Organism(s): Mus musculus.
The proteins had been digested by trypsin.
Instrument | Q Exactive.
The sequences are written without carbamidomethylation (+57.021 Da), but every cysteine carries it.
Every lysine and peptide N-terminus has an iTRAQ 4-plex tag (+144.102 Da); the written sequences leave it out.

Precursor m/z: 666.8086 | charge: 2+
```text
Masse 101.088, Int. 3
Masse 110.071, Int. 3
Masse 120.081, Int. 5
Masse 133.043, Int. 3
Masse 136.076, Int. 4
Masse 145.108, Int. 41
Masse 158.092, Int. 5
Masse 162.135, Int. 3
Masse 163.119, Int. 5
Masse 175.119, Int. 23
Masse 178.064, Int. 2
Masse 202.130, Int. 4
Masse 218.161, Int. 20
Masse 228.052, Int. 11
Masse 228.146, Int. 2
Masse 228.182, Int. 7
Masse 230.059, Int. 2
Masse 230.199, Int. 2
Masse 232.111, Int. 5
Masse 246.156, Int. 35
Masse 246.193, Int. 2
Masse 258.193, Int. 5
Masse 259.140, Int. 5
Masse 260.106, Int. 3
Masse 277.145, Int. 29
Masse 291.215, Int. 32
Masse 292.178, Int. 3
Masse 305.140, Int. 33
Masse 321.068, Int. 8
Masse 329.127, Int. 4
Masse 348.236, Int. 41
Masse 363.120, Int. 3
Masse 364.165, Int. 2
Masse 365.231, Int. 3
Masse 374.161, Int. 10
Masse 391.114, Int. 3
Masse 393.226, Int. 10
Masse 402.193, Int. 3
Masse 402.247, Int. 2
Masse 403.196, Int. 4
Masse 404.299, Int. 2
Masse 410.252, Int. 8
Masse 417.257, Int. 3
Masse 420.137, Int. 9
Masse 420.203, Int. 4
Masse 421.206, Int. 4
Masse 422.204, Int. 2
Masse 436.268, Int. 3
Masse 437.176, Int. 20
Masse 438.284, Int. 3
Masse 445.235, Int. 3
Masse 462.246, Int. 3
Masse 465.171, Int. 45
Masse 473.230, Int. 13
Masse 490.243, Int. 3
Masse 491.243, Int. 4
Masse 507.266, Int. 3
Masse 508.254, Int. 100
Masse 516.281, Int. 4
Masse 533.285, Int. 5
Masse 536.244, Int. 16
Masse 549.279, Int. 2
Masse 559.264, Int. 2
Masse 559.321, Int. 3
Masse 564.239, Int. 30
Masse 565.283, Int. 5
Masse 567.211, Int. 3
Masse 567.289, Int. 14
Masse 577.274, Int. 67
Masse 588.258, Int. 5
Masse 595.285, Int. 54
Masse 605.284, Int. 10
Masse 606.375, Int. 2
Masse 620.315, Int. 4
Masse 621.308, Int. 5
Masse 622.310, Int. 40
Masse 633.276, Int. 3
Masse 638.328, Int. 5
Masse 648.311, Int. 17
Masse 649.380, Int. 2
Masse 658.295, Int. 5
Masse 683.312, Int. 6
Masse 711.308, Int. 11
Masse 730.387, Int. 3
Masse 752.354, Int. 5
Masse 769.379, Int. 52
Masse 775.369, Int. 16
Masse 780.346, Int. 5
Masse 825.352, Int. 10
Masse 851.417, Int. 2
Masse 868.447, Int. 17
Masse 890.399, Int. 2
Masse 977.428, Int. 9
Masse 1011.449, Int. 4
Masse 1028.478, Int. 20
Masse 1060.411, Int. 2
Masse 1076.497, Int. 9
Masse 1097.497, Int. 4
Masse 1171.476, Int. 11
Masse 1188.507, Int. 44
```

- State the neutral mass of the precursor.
  Applying (m/z − 1.00728) × 2 yields 1331.603 Da.

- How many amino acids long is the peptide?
  8 residues.

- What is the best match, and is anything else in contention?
    CCVFNCGK, 99%

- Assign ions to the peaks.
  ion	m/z
immonium F	120.081
immonium C(cam)	133.043
intact tag	145.108
a1	277.145
y1	291.215
b1	305.140
y2	348.236
a2	437.176
b2	465.171
y3-NH3	491.243
a3	536.244
b3	564.239
y4-NH3	605.284
y4	622.310
precursor-NH3++	658.295
a4	683.312
b4	711.308
y5-NH3	752.354
y5	769.379
b5	825.352
y6-NH3	851.417
y6	868.447
y7-NH3	1011.449
y7	1028.478

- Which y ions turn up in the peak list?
  y1, y2, y4, y5, y6 and y7.

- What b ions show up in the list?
  b1, b2, b3, b4 and b5.